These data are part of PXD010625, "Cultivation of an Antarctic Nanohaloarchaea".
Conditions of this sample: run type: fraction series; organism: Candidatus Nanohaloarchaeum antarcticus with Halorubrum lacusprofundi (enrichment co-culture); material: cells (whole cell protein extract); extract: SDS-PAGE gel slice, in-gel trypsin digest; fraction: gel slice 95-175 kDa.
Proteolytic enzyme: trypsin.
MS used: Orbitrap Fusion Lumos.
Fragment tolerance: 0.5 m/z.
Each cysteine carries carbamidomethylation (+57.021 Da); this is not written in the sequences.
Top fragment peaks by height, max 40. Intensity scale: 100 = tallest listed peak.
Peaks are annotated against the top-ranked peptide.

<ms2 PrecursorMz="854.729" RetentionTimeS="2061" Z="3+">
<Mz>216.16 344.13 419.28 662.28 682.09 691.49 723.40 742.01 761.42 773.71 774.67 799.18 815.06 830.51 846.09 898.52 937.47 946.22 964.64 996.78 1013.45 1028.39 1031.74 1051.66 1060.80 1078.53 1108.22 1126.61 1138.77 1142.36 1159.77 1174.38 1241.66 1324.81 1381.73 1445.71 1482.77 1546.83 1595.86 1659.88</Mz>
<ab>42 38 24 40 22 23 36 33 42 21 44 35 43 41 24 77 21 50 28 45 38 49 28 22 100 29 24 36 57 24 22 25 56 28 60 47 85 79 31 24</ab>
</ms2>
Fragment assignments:
- 1060.80: y19++
- 1546.83: y13
- 898.52: y7
- 1138.77: y21++
- 1241.66: y10
- 946.22: y16++
- 1445.71: y12
- 996.78: y17++
- 216.16: b2
- 761.42: y6
- 830.51: y14++
- 662.28: y5
- 1013.45: y8
- 344.13: b4
- 723.40: y12++
- 1126.61: y9
- 1031.74: y18++
- 1174.38: y22++
- 419.28: y3
- 1659.88: y14
- 1051.66: y19-H2O++
- 773.71: y13++
Putative peptide: NTAGVGATCAITGM[Oxidation]DLDHVQDLMR - confident
Mods: oxidation on M14; Matched intensity: 61%; Backbone bonds with an ion: 17 of 23; Neutral mass: 2561.165 Da